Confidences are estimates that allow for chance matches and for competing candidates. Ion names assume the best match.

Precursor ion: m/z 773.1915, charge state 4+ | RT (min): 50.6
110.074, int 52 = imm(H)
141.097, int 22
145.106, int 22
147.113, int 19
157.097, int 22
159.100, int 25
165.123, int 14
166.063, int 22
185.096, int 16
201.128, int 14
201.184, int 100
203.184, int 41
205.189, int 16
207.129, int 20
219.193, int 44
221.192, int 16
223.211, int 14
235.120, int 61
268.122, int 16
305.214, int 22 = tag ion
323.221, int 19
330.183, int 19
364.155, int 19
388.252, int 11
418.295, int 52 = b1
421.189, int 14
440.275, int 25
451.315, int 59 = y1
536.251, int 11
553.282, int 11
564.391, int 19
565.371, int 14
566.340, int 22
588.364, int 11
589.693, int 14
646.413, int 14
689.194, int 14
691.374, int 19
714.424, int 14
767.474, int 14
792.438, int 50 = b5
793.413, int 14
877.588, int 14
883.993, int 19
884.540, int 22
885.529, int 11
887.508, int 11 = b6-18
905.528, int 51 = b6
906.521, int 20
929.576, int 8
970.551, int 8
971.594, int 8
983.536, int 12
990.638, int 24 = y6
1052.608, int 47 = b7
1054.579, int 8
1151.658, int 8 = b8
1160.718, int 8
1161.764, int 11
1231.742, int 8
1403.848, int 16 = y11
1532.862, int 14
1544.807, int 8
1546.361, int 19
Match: [iTRAQ8plex]-ISGETIFVTAPHEATAGIIGVNRK[iTRAQ8plex] (confidence 90%)
Mods: an iTRAQ 8-plex tag on the N-terminus and an iTRAQ 8-plex tag on K24; Elemental formula: C124[13C]14H229N37[15N]2O40; Theoretical neutral mass: 3088.7494 Da; Intensity explained: 28%; Species: Homo sapiens

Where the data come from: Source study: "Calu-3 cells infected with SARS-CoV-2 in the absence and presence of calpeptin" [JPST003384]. The biological source of the sample is Homo sapiens. Sample conditions: strain: Calu-3; material: cells. The digest was prepared with trypsin. Acquisition was done on TripleTOF 5600.